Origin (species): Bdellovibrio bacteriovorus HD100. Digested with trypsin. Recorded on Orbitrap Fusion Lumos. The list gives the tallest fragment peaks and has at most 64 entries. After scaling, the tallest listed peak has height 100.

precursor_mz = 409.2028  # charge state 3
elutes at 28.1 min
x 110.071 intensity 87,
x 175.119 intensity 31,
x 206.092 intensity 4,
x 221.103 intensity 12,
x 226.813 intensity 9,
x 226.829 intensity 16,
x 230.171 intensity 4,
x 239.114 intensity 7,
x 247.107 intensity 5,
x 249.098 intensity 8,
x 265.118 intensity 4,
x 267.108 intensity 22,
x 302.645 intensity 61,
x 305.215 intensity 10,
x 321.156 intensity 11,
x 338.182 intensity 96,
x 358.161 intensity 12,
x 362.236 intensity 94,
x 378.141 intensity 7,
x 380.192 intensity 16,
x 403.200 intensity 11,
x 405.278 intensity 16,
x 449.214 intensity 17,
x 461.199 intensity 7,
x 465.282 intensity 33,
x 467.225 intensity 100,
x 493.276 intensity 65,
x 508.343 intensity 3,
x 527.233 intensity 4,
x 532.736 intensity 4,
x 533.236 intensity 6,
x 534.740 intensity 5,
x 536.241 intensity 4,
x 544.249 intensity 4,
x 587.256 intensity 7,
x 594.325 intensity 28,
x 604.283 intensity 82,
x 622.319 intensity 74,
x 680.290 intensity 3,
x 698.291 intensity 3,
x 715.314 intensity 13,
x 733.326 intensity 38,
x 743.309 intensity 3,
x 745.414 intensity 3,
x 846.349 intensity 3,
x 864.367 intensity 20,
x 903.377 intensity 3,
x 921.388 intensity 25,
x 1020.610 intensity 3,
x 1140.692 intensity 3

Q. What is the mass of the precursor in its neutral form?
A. 1224.587 Da; that is (m/z − 1.00728) times 3.

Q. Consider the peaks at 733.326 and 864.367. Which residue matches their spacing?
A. Delta = 131.041; match: methionine (M) (residue mass 131.040).

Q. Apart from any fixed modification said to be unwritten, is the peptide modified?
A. Yes. To report: a TMTpro tag on the N-terminus.

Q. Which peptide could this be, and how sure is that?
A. [TMTpro]-GMEHEYR (0.99)

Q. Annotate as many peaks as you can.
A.
  175.119 y1
  338.182 y2
  467.225 y3
  604.283 y4
  302.645 y4^2
  733.326 y5
  864.367 y6
  362.236 b1
  493.276 b2
  622.319 b3
  380.192 b4^2
  321.156 y2-NH3
  449.214 y3-H2O
  587.256 y4-NH3
  715.314 y5-H2O
  358.161 y5-H2O^2
  846.349 y6-H2O
  465.282 a2
  594.325 a3
  403.200 p-H2O^3
  239.114 int EH-CO
  249.098 int EH-H2O
  267.108 int EH
  110.071 imm. H
  305.215 intact tag

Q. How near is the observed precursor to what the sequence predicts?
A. The calculated m/z comes out at 409.2033, for an error of -1.3 ppm.

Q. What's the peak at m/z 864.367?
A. The peak at m/z 864.367 comes from y6, that is, the last 6 residues (MEHEYR), charge 1+.